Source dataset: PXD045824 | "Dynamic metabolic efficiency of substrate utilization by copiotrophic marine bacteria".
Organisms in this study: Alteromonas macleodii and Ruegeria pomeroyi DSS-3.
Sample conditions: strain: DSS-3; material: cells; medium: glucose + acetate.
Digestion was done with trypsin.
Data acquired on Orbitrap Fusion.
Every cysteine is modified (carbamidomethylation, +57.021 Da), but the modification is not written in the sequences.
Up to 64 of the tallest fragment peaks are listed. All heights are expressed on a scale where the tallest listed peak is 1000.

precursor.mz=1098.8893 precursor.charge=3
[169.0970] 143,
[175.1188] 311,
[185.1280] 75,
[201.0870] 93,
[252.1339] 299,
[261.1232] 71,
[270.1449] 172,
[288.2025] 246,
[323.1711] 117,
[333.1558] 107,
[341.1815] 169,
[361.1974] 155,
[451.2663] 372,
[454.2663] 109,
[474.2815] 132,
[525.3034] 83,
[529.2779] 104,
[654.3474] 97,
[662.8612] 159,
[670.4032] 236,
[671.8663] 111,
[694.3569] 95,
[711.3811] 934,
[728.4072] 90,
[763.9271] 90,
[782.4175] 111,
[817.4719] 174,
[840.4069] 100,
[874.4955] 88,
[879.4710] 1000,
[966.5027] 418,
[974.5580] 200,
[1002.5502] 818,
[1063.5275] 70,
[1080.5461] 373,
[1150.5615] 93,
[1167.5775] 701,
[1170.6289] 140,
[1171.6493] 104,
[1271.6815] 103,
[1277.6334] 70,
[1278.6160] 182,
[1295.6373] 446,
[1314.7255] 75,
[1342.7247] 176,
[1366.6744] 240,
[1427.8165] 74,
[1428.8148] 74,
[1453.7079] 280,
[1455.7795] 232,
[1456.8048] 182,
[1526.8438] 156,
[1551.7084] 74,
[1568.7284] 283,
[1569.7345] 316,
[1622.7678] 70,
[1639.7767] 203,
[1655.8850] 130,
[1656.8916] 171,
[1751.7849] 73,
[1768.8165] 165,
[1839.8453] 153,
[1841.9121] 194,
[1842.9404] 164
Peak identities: y1 175.1188, y2 288.2025, y3 451.2663, y5 711.3811, y6 782.4175, y7 879.4710, y8 966.5027, y9 1080.5461, y10 1167.5775, y11 1295.6373, y12 1366.6744, y13 1453.7079, y14 1568.7284, y15 1639.7767, y16 1768.8165, y17 1839.8453, b3 361.1974, b4 474.2815, b6 670.4032, b7 817.4719, b8 874.4955, b9 1002.5502, b12 1271.6815, b13 1342.7247, b13++ 671.8663, b14++ 728.4072, b15 1526.8438, b15++ 763.9271, b16 1655.8850, y5-NH3 694.3569, y9-NH3 1063.5275, y10-NH3 1150.5615, y11-H2O 1277.6334, y11-NH3 1278.6160, y14-NH3 1551.7084, y16-NH3 1751.7849, b13-H2O++ 662.8612, a9 974.5580, a13 1314.7255, internal-PA 169.0970, internal-AL 185.1280, internal-AE 201.0870, internal-PAT-H2O 252.1339, internal-PY 261.1232, internal-PAT 270.1449, internal-FGQ 333.1558, internal-PATA 341.1815, internal-PATAL 454.2663, internal-PATALA 525.3034, internal-PVFGQ 529.2779, y14 M+1 1569.7345, b16 M+1 1656.8916
Matches:
1) GFRLPVFGQPATALAEADSAQSNSPAPYYLR: 0.99
Mass error: -0.3 ppm | Intensity explained: 88% | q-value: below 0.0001 | Observed mass: 3293.646 Da | Stretches of unproven order: G1-R3, P5-V6, P10-T12, P27-Y28